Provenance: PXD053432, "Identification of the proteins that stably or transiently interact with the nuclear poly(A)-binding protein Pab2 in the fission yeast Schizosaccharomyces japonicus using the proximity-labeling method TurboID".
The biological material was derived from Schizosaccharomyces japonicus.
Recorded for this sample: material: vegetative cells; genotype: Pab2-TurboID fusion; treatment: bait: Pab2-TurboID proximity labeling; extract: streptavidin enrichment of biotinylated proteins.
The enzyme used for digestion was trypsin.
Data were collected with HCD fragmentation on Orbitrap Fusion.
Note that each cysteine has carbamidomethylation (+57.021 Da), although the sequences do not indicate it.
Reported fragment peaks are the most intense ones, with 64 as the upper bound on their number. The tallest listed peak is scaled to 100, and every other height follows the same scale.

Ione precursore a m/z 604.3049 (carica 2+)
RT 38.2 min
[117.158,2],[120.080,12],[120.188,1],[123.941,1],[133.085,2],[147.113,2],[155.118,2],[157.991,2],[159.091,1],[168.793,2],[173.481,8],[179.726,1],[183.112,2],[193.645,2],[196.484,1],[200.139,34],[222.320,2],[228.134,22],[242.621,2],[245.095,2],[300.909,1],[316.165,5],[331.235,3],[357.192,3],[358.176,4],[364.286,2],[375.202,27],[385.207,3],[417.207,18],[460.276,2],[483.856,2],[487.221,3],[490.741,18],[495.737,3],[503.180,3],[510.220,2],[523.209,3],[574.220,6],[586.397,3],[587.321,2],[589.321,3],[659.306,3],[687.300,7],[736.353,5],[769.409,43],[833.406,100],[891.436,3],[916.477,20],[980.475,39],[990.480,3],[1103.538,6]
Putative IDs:
1. NLFPM[+15.9949]EEAIK (0.99)
Modifications: oxidation on M5 | Mass error: -0.2 ppm | Backbone bonds with an ion: 7 of 9 | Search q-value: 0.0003 | Taxon: Schizosaccharomyces japonicus | Measured neutral mass: 1206.595 Da
Fragment matches: y1+ = 147.113 | y3+ = 331.235 | y4+ = 460.276 | y5+ = 589.321 | y6+ = 736.353 | y7+ = 833.406 | y7++ = 417.207 | y8+ = 980.475 | y8++ = 490.741 | b2+ = 228.134 | b3+ = 375.202 | y7-CH4SO+ = 769.409 | y7-CH4SO++ = 385.207 | y8-CH4SO+ = 916.477 | b3-H2O+ = 357.192 | b3-NH3+ = 358.176 | a2+ = 200.139 | internal PM[+15.9949] = 245.095 | internal PM[+15.9949]EE = 503.180 | internal PM[+15.9949]EEA = 574.220 | internal PM[+15.9949]EEAI = 687.300 | F immonium = 120.080